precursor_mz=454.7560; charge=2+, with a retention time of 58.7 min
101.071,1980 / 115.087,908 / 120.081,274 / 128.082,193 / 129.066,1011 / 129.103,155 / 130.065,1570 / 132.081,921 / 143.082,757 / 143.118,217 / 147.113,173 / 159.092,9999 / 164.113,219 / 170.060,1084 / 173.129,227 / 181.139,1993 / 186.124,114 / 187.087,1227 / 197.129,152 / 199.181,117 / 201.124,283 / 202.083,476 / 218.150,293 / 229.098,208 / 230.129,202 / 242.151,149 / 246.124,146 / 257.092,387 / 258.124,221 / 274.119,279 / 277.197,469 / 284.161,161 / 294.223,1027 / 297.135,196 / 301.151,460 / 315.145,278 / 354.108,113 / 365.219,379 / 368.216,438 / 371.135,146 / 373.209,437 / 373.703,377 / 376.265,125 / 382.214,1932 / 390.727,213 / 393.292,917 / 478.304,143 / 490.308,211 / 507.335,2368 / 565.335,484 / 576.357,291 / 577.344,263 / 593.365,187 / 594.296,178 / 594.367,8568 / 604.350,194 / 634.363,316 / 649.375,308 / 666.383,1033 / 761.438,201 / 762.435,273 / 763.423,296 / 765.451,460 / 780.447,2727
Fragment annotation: 181.14 (y1), 294.22 (y2), 393.29 (y3), 507.34 (y4), 594.37 (y5), 780.45 (y6), 390.73 (y6 2+), 129.07 (b2), 315.15 (b3), 164.11 (y1-NH3), 277.20 (y2-NH3), 376.27 (y3-NH3), 490.31 (y4-NH3), 576.36 (y5-H2O), 577.34 (y5-NH3), 762.44 (y6-H2O), 763.42 (y6-NH3), 382.21 (y6-NH3 2+), 297.14 (b3-H2O), 101.07 (a2), 202.08 (internal SN), 230.13 (internal AW-CO), 246.12 (internal WS-CO), 258.12 (internal AW), 274.12 (internal WS), 301.15 (internal SNV), 159.09 (immonium W)
ID: GAWSNVLR[Label:13C(6)], 0.99
PTMs: a heavy SILAC label on R8 | Formula: C34[13C]6H63N13O11 | Calculated mass: 907.4971 Da | Precursor error: +0.3 ppm | Intensity explained: 71% | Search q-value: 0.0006 | Neutral mass: 907.497 Da

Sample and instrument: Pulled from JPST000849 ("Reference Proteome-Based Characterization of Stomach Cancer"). Sample origin: Homo sapiens. Recorded for this sample: strain: SNU-1; material: cells; health: stomach cancer; fraction: fraction 7. Digestion enzyme: trypsin. Recorded with HCD fragmentation (instrument: Q Exactive).